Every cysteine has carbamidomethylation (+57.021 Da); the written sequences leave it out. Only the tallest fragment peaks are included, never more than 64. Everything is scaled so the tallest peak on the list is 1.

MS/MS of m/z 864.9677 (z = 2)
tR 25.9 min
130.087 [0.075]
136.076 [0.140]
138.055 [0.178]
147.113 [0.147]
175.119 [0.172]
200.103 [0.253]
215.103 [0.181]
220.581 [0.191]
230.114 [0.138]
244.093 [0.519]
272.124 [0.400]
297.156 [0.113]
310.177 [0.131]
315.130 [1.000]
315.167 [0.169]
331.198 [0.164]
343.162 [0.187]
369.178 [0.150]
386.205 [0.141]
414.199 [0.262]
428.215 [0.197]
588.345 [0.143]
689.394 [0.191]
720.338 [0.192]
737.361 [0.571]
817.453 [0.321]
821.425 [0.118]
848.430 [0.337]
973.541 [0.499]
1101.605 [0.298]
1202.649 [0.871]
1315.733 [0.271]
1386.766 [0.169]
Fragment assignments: 147.113 -> y_1, 331.198 -> y_3, 588.345 -> y_5, 689.394 -> y_6, 817.453 -> y_7, 973.541 -> y_9, 1101.605 -> y_10, 1202.649 -> y_11, 1315.733 -> y_12, 1386.766 -> y_13, 215.103 -> b_2, 272.124 -> b_3, 343.162 -> b_4, 414.199 -> b_5, 130.087 -> y_1-NH3, 315.167 -> a_4, 386.205 -> a_5, 200.103 -> internal GAA, 230.114 -> internal TQ, 244.093 -> internal N[Deamidated]GA, 315.130 -> internal N[Deamidated]GAA
Potential peptides:
1) VN[Deamidated]GAAITQGVQTTRPSK | strong, 95%
Modified residues: deamidation on N2 | Formula: C72H125N23O26 | Monoisotopic mass: 1727.9166 Da | Precursor error: +2.4 ppm | Explained intensity: 72% | Cleavages seen: 12 of 16 | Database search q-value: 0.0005 | Protein's organism: Equus caballus

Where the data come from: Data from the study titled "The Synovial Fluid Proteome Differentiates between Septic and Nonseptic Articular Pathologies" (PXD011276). The biological source of the sample is Equus caballus. Recorded for this sample: material: synovial fluid; health: healthy; collection: post mortem, abattoir; extract: ProteoMiner low-abundance protein enrichment, on-bead tryptic digest. Digested with trypsin. Mass spectrometer: Q Exactive.